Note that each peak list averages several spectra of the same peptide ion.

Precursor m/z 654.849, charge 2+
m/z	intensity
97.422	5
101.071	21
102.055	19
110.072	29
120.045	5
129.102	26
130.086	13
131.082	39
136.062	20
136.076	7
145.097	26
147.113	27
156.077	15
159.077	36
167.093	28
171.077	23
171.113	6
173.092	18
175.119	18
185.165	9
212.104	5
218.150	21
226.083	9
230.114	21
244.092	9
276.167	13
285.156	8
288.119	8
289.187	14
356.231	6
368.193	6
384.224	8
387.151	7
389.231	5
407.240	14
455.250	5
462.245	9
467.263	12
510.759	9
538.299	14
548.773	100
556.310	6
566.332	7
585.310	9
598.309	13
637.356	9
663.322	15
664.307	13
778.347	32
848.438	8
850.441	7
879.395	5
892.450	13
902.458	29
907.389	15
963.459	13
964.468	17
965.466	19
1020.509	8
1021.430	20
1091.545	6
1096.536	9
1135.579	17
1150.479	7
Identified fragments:
* 147.113 = y1
* 218.150 = y2
* 289.187 = y3
* 902.458 = y9
* 1096.536 = y10
* 548.773 = y10++
* 598.309 = y11++
* 407.240 = b3
* 892.450 = b8
* 1020.509 = b9
* 510.759 = b9++
* 1091.545 = b10
* 129.102 = y1-H2O
* 130.086 = y1-NH3
* 389.231 = b3-H2O
* 185.165 = a2
* 384.224 = LQAA internal
* 101.071 = imm(Q)
* 102.055 = imm(E)
* 110.072 = imm(H)
Interpretation: LVH(+57.02)GEEGLQAAK
Conf.: 98%
Chemical formula: C56H93N17O19
Backbone bonds with an ion: 7 of 11
Protein match: Tyrosine--tRNA ligase (tyrS, P0AGJ9)
Location: 310-321
Species: Escherichia coli

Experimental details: The sample derives from Escherichia coli. Fragmentation = HCD.